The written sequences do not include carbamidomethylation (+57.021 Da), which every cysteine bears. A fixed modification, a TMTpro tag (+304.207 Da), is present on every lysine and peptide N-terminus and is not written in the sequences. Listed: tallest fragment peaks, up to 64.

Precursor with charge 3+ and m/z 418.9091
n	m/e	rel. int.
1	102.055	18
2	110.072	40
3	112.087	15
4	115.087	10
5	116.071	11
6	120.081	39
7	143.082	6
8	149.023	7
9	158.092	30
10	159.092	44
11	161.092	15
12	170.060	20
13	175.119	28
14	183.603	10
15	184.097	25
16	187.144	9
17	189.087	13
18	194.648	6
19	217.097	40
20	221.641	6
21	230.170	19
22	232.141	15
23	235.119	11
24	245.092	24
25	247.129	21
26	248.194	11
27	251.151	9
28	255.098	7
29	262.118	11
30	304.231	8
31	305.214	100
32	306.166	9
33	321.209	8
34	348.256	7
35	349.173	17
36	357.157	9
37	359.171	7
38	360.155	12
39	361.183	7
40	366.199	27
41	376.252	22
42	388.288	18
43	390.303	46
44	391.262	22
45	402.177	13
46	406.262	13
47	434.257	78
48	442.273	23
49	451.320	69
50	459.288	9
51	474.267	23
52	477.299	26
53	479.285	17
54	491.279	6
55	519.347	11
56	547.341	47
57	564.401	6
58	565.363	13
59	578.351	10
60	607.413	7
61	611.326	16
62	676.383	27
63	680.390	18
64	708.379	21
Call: EIPHLEGR
Probability: 99%
Other candidates: none in contention
Molecular formula: C49[13C]7H92N14[15N]2O16
Calculated mass: 1253.7053 Da
Matched intensity: 36%
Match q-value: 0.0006
Ions assigned:
102.055	immonium E
110.072	immonium H
112.087	immonium R-NH3
158.092	y1-NH3
175.119	y1
232.141	y2
305.214	intact tag
306.166	y5++
361.183	y3
406.262	a1
434.257	b1
474.267	y4
519.347	a2
547.341	b2
611.326	y5
708.379	y6

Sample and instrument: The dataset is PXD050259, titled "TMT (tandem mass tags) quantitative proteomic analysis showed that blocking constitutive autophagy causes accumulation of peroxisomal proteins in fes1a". Taxonomy: Arabidopsis thaliana. The study asks how autophagy contributes to acquired thermotolerance in Arabidopsis lacking the HSP70 co-chaperone FES1a. atg7 and atg7 fes1a seedlings were heat-acclimated, exposed to lethal heat stress and allowed to recover for 24 h, with unstressed seedlings as controls, in three biological replicates. Proteomes were compared by TMT quantitative proteomics. Sample details: material: seedlings; medium: MS solid medium. The protease here was trypsin. Peptides were fragmented with HCD and the spectra were recorded on Q Exactive HF.